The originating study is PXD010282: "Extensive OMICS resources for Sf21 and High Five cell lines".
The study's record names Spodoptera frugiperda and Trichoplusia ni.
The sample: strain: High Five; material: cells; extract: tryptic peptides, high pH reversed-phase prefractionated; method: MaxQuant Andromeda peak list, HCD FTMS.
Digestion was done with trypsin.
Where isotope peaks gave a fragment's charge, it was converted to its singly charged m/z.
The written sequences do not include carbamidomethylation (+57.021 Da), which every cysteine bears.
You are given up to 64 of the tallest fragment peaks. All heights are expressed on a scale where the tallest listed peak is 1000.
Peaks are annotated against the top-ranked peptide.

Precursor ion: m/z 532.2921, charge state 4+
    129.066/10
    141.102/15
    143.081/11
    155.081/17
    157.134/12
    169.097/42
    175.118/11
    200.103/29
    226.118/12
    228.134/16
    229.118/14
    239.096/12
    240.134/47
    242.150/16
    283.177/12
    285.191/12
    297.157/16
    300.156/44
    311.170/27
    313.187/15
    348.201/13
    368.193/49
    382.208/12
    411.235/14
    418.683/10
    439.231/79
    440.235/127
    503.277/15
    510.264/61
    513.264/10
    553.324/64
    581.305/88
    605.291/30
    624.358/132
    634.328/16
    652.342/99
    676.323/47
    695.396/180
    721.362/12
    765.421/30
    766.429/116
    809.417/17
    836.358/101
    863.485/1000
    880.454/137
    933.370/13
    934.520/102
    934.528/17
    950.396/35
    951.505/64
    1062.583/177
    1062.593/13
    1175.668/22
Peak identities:
ion	m/z
y1 +R	175.118
y4 +GHA	440.235
y5 +L	553.324
y6 +A	624.358
y7 +A	695.396
y7++	348.201
y8 +A	766.429
y9 +P	863.485
y10 +A	934.520
y11++ +A	503.277
y12 +G	1062.583
y13 +L	1175.668
b2 +AA	143.081
b3 +G	200.103
b4 +P	297.157
b5 +A	368.193
b6 +A	439.231
b7 +A	510.264
b8 +A	581.305
b9 +A	652.342
b10 +L	765.421
b11 +D	880.454
b12 +A	951.505
b9-H2O	634.328
a6	411.235
int AG	129.066
int PA-CO	141.102
int GP	155.081
int PA	169.097
int AGP	226.118
int LD	229.118
int PAA	240.134
int ALG	242.150
int ALD	300.156
int PAAA	311.170
int ALGA	313.187
int PAAAA	382.208
Putative peptide: AAGPAAAAALDALGAAPAAALGHAR, probability 0.99
PTMs: none | Chemical formula: C92H152N30O28 | Theoretical neutral mass: 2125.1392 Da | Matched intensity: 89% | Bonds covered: 21 of 24 | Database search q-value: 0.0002 | Taxon: Trichoplusia ni